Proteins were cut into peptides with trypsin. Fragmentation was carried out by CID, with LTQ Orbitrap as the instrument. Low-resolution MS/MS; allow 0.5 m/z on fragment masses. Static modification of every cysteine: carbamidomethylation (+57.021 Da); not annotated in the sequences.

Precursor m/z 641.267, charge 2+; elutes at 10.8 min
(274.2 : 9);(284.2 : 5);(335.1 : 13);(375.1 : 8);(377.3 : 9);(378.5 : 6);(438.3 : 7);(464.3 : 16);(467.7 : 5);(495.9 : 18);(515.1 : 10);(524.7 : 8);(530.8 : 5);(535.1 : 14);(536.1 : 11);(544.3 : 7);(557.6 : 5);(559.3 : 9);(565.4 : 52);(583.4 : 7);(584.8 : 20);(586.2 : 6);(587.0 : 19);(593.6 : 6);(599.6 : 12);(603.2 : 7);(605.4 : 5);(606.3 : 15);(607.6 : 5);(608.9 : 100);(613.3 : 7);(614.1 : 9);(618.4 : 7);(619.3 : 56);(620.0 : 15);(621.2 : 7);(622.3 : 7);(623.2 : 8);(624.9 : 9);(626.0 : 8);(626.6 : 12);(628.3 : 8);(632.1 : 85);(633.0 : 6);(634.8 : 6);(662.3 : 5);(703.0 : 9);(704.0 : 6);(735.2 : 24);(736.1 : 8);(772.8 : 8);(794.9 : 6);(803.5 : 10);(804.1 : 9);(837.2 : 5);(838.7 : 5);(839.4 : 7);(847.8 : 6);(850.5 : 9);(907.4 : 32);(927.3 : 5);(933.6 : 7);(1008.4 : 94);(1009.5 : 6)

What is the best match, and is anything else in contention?
ICTGDEAAECR (secure)

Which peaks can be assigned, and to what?
b2+ at 274.2; y2+ at 335.1; b3+ at 375.1; y3+ at 464.3; y9-H2O++ at 495.9; y4+ at 535.1; y10++ at 584.8; y5+ at 606.3; parent-H2O++ at 632.1; y6+ at 735.2; y6+ M+1 at 736.1; y7+ at 850.5; y8+ at 907.4; y9+ at 1008.4; y9+ M+1 at 1009.5

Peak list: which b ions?
b2 and b3.

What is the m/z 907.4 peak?
For m/z 907.4, the assignment is y8+: the last 8 residues (GDEAAECR), charge 1+.

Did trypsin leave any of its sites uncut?
No missed sites.